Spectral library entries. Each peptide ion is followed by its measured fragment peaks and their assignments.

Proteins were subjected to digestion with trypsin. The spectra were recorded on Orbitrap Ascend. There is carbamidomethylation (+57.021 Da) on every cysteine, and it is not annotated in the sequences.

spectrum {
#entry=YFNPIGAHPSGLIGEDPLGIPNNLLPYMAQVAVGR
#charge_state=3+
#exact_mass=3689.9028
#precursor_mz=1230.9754
moz = 121.286; relInt = 3
moz = 121.397; relInt = 2
moz = 136.076; relInt = 5; annotation = immonium Y
moz = 143.478; relInt = 8
moz = 175.119; relInt = 3; annotation = y1
moz = 182.543; relInt = 3
moz = 182.655; relInt = 3
moz = 183.149; relInt = 5; annotation = internal PI-CO
moz = 211.144; relInt = 3; annotation = internal PI
moz = 212.103; relInt = 6; annotation = internal NP
moz = 232.140; relInt = 6; annotation = y2
moz = 268.165; relInt = 5; annotation = internal PIG
moz = 283.144; relInt = 4; annotation = a2
moz = 298.150; relInt = 2
moz = 311.139; relInt = 2; annotation = b2
moz = 326.146; relInt = 14; annotation = internal PNN
moz = 331.208; relInt = 2; annotation = y3
moz = 353.254; relInt = 3
moz = 381.249; relInt = 2; annotation = internal PLGI
moz = 383.191; relInt = 2; annotation = internal DPLG
moz = 402.245; relInt = 5; annotation = y4
moz = 411.235; relInt = 6
moz = 422.202; relInt = 4
moz = 425.181; relInt = 2; annotation = b3
moz = 439.229; relInt = 19; annotation = internal IPNN
moz = 501.314; relInt = 2; annotation = y5
moz = 507.293; relInt = 3
moz = 518.262; relInt = 2
moz = 524.318; relInt = 3
moz = 535.287; relInt = 5
moz = 546.286; relInt = 4; annotation = y10++
moz = 552.314; relInt = 13; annotation = internal PNNLL
moz = 629.370; relInt = 3; annotation = y6
moz = 682.336; relInt = 2
moz = 700.409; relInt = 6; annotation = y7
moz = 756.395; relInt = 2
moz = 756.895; relInt = 2
moz = 769.372; relInt = 3
moz = 813.431; relInt = 4; annotation = y15-NH3++
moz = 821.940; relInt = 19; annotation = y15++
moz = 822.442; relInt = 23; annotation = y15++ M+1
moz = 831.451; relInt = 5; annotation = y8
moz = 834.904; relInt = 2; annotation = b16++
moz = 878.981; relInt = 2
moz = 882.435; relInt = 2
moz = 883.433; relInt = 4; annotation = b17++
moz = 900.435; relInt = 7; annotation = b8
moz = 940.479; relInt = 2
moz = 960.472; relInt = 2
moz = 968.485; relInt = 9; annotation = b19++
moz = 994.511; relInt = 3; annotation = y9
moz = 1011.530; relInt = 3
moz = 1012.057; relInt = 4; annotation = y19++
moz = 1012.564; relInt = 5; annotation = y19++ M+1
moz = 1016.512; relInt = 3; annotation = b20-NH3++
moz = 1025.026; relInt = 9; annotation = b20++
moz = 1025.527; relInt = 18; annotation = b20++ M+1
moz = 1034.485; relInt = 3
moz = 1091.566; relInt = 100; annotation = y10
moz = 1130.595; relInt = 2
moz = 1204.651; relInt = 24; annotation = y11
moz = 1207.643; relInt = 2
moz = 1225.965; relInt = 2
moz = 1226.627; relInt = 2; annotation = a12
moz = 1232.622; relInt = 4
moz = 1236.116; relInt = 3
moz = 1242.617; relInt = 4
moz = 1244.140; relInt = 4; annotation = b24++
moz = 1244.634; relInt = 15
moz = 1254.627; relInt = 3; annotation = b12
moz = 1255.629; relInt = 3; annotation = b12 M+1
moz = 1292.670; relInt = 3
moz = 1300.675; relInt = 3; annotation = b25++
moz = 1301.182; relInt = 9; annotation = b25++ M+1
moz = 1302.667; relInt = 2
moz = 1317.739; relInt = 6; annotation = y12
moz = 1358.672; relInt = 3
moz = 1367.705; relInt = 6; annotation = b13
moz = 1368.716; relInt = 6; annotation = b13 M+1
moz = 1414.736; relInt = 2
moz = 1431.781; relInt = 3; annotation = y13
moz = 1432.778; relInt = 3; annotation = y13 M+1
moz = 1454.763; relInt = 2
moz = 1505.729; relInt = 2
moz = 1529.294; relInt = 2
moz = 1546.819; relInt = 3
moz = 1553.779; relInt = 4; annotation = b15
moz = 1554.781; relInt = 4; annotation = b15 M+1
moz = 1624.866; relInt = 3; annotation = y32-H2O++
moz = 1625.857; relInt = 8; annotation = y15-NH3
moz = 1642.872; relInt = 69; annotation = y15
moz = 1651.795; relInt = 2
moz = 1668.799; relInt = 15; annotation = b16
moz = 1669.803; relInt = 17; annotation = b16 M+1
moz = 1739.929; relInt = 2
moz = 1812.970; relInt = 2; annotation = y17
moz = 1878.941; relInt = 3; annotation = b18
moz = 1879.942; relInt = 4; annotation = b18 M+1
moz = 1935.961; relInt = 3; annotation = b19
moz = 1936.964; relInt = 5; annotation = b19 M+1
}
Estimated confidence: 0.99